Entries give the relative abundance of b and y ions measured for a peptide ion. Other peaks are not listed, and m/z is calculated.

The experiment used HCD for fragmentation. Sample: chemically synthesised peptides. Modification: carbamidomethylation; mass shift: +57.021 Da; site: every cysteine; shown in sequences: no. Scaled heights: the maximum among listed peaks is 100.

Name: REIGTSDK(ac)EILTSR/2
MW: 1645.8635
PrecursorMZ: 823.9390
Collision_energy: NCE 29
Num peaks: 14
175.1190 23 y1+
286.1510 6 b2+
529.7593 7 b9++
589.3668 23 y5+
759.3632 96 b7+
888.5149 100 y7+
1058.5112 38 b9+
1090.5739 6 y9+
1171.5953 25 b10+
1248.6431 7 y11+
1284.6794 18 b11+
1361.7271 8 y12+
1472.7592 8 b13+
1490.7697 20 y13+

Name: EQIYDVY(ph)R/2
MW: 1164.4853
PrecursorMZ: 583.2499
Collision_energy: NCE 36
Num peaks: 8
175.1190 37 y1+
258.1085 34 b2+
371.1925 1 b3+
418.1486 19 y2+
517.2170 59 y3+
632.2440 69 y4+
795.3073 100 y5+
908.3914 52 y6+

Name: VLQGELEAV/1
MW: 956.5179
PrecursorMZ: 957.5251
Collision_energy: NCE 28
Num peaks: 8
213.1598 25 b2+
341.2183 39 b3+
398.2398 13 b4+
527.2824 100 b5+
640.3665 46 b6+
745.3727 25 y7+
769.4091 54 b7+
840.4462 49 b8+

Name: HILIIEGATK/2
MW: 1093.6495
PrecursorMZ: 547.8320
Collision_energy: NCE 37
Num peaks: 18
147.1128 30 y1+
248.1605 39 y2+
251.1503 100 b2+
319.1976 12 y3+
360.2262 3 b6++
364.2343 25 b3+
376.2191 47 y4+
388.7369 1 b7++
477.3184 17 b4+
505.2617 24 y5+
590.4025 6 b5+
618.3457 19 y6+
719.4450 2 b6+
731.4298 12 y7+
776.4665 5 b7+
844.5139 37 y8+
847.5036 2 b8+
957.5979 9 y9+

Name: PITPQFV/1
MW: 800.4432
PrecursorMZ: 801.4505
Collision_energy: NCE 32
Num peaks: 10
118.0863 5 y1+
211.1441 20 b2+
265.1547 6 y2+
312.1918 25 b3+
393.2133 8 y3+
409.2445 2 b4+
490.2660 100 y4+
537.3031 8 b5+
591.3137 25 y5+
684.3715 8 b6+

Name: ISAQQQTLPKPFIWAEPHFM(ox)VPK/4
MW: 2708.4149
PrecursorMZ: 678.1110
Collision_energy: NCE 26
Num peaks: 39
147.1128 1 y1+
201.1234 37 b2+
244.1656 15 y2+
387.7020 3 y6++
400.2191 4 b4+
436.2284 39 y7++
500.7497 1 y8++
528.2776 6 b5+
536.2682 4 y9++
538.9427 6 y13+++
613.9920 7 y15+++
629.3079 9 y10++
637.3378 4 y5+
651.6867 6 y16+++
656.3362 3 b6+
685.3693 7 y17+++
685.8499 3 y11++
728.0554 10 y18+++
757.3839 9 b7+
759.3841 1 y12++
770.7416 34 y19+++
774.3967 6 y6+
807.9105 21 y13++
813.4279 22 y20+++
837.1069 82 y21+++
855.1104 3 b22+++
866.1176 100 y22+++
870.4680 9 b8+
871.4495 34 y7+
920.4844 30 y15++
977.0264 4 y16++
1000.4921 7 y8+
1027.5503 12 y17++
1071.5292 9 y9+
1091.5795 7 y18++
1155.6088 6 y19++
1257.6085 4 y10+
1339.7368 1 b12+
1614.8137 1 y13+

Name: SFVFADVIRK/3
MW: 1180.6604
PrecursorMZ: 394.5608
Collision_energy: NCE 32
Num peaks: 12
147.1128 26 y1+
235.1077 25 b2+
258.1868 7 y4++
303.2139 11 y2+
315.7003 5 y5++
351.2189 8 y6++
416.2980 26 y3+
424.7531 17 y7++
515.3664 37 y4+
630.3933 67 y5+
701.4304 100 y6+
848.4988 43 y7+

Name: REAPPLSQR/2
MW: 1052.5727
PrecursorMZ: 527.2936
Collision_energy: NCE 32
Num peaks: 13
175.1190 100 y1+
276.1505 15 b5++
286.1510 32 b2+
349.2032 15 y6++
357.1881 43 b3+
454.2408 20 b4+
600.3464 11 y5+
664.3777 61 b6+
697.3992 48 y6+
751.4097 30 b7+
768.4363 61 y7+
879.4683 59 b8+
897.4789 54 y8+